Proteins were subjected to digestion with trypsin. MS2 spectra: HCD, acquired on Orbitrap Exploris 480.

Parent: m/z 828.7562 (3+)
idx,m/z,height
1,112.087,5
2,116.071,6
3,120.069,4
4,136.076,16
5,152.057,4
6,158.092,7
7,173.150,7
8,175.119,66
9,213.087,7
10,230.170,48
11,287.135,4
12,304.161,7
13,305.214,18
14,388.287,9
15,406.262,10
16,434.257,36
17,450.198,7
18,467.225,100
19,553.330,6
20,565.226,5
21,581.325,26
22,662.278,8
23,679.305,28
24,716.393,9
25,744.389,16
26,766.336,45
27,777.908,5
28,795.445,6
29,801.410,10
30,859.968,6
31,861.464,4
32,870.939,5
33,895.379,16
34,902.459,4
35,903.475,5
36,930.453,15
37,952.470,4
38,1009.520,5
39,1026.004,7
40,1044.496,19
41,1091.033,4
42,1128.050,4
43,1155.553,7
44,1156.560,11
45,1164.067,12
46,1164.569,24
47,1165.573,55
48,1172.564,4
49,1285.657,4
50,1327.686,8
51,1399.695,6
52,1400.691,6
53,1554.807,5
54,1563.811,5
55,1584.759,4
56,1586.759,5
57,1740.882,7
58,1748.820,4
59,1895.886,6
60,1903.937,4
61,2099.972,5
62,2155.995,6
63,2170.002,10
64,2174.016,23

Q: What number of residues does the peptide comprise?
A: The peptide has 15 residues.

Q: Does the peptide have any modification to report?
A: Yes, the peptide has a TMTpro tag on the N-terminus and a TMTpro tag on K8.

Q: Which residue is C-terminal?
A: Arginine, R.

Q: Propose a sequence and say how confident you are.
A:
  [TMTpro]-EFYGENIK[TMTpro]ESPDYER, probability 99%

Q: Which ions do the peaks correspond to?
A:
112.087  immonium R-NH3
136.076  immonium Y
158.092  y1-NH3
175.119  y1
213.087  internal PD
287.135  y2-NH3
304.161  y2
305.214  cleaved tag
406.262  a1
434.257  b1
450.198  y3-NH3
467.225  y3
553.330  a2
565.226  y4-NH3
581.325  b2
662.278  y5-NH3
679.305  y5
716.393  a3
744.389  b3
766.336  y6
777.908  y10++
795.445  b8++
801.410  b4
859.968  b9++
870.939  y12++
895.379  y7
902.459  a5
903.475  b10++
930.453  b5
952.470  y13++
1009.520  b12++
1026.004  y14++
1044.496  b6
1327.686  y8
1554.807  y10
1740.882  y12
1903.937  y13

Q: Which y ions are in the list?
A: y1, y2, y3, y5, y6, y7, y8, y10, y12, y13 and y14.

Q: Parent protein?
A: Aldehyde dehydrogenase family 3 member A2 (ALDH3A2, P51648), residues 267 to 281.

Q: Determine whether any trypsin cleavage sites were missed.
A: 1 missed, following K8.

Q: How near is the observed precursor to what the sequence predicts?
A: Theoretical m/z = 828.7561, thus error = +0.1 ppm.